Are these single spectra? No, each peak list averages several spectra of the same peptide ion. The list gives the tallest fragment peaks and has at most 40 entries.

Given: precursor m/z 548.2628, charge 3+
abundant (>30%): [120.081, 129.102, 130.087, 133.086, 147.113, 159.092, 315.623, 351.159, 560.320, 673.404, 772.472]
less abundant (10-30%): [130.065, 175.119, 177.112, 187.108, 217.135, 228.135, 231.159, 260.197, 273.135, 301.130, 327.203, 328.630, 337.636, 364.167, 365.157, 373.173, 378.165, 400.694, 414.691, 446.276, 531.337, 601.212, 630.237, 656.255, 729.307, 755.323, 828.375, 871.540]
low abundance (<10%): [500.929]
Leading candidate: TSNH(ph)HDVVLNWLK
Estimated probability: 0.99
Modified residues: phosphorylation on H4 | Elemental formula: C70H108N21O23P | Protein's organism: Escherichia coli | Order taken from the database: T1-D6
Assignments: 159.092: W immonium | 673.404: y5 | 147.113: y1 | 129.102: y1-H2O | 772.472: y6 | 130.087: y1-NH3 | 560.320: y4 | 260.197: y2 | 446.276: y3 | 871.540: y7 | 327.203: int VLN

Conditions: Organism(s): Escherichia coli. Fragmentation | HCD.